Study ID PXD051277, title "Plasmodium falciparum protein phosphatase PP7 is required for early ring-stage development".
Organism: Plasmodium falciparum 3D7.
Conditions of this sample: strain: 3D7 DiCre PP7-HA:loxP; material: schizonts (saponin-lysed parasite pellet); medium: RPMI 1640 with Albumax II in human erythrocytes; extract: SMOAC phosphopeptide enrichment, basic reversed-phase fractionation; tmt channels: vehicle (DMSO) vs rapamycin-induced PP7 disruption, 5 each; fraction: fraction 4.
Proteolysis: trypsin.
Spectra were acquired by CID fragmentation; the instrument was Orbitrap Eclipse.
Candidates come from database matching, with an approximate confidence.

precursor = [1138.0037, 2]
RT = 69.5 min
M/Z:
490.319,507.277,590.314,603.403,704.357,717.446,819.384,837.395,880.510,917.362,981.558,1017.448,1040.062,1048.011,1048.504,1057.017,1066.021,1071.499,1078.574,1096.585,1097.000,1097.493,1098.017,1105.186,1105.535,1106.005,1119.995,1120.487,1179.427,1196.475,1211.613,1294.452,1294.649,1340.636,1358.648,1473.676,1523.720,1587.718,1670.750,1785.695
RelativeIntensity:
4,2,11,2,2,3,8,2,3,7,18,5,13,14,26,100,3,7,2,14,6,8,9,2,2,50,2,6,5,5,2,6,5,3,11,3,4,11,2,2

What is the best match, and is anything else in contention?
[+229.1629]-NYT[+79.9663]NDM[+15.9949]DDTYNINK[+229.1629] (high, 99%)

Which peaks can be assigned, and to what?
mz,ion
490.319,y2
507.277,b2
590.314,b3-H3PO4
603.403,y3
704.357,b4-H3PO4
717.446,y4
819.384,b5-H3PO4
880.510,y5
917.362,b5
981.558,y6
1078.574,y7-H2O
1096.585,y7
1106.005,parent-CH4SO²⁺
1179.427,b7
1196.475,b8-H3PO4
1211.613,y8
1294.452,b8
1294.649,y9-CH4SO
1340.636,y9-H2O
1358.648,y9
1473.676,y10
1523.720,y11-CH4SO
1587.718,y11
1670.750,y12-H3PO4
1785.695,b12

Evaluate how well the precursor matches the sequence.
Taking 1138.0031 as the calculated m/z, the error equals +0.5 ppm.

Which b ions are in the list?
b2, b5, b7, b8 and b12.

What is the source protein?
Uncharacterized protein (PF3D7_0508900, Q8I414), residues 595 to 608.